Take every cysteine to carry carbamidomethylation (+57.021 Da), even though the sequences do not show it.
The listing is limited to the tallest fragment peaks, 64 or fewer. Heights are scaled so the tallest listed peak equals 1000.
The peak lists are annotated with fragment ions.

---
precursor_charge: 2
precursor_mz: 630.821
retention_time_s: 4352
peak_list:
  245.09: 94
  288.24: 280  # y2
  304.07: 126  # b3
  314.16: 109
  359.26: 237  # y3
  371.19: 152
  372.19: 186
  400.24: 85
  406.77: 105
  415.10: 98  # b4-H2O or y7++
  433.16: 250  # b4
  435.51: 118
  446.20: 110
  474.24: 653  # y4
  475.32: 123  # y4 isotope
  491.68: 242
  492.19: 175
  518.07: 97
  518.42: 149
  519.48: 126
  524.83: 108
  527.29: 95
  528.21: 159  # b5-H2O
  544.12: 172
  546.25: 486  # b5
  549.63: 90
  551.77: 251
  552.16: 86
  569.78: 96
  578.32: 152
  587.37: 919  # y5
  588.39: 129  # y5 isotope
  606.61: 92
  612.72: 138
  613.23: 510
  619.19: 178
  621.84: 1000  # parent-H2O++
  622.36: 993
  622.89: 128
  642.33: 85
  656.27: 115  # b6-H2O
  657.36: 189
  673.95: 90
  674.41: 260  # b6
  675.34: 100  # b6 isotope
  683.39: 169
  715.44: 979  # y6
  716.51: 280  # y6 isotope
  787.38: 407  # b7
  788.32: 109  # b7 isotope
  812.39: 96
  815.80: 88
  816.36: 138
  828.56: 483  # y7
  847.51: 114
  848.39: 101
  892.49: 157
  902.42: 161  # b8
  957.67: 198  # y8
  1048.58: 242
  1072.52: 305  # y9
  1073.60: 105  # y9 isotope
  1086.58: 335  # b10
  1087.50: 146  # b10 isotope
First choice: TSDELQLDAIR, probability 0.99
Modifications: none
Chemical formula: C52H89N15O21
Intensity explained: 57%
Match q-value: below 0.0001
Source protein: Uncharacterized protein (AB1Y20_000991, A0AB34K6F8)
Protein positions: 251-261
Taxon: Prymnesium parvum
Measured neutral mass: 1259.627 Da

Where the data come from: Derived from Prymnesium parvum. Experimental condition: strain: 12B1; material: lyophilized cell pellet; extract: tryptic peptides (urea/SDS lysate). Proteolysis was carried out with trypsin. Mass spectrometer Orbitrap Fusion, fragmentation CID. Fragment m/z values are accurate only to about 0.5.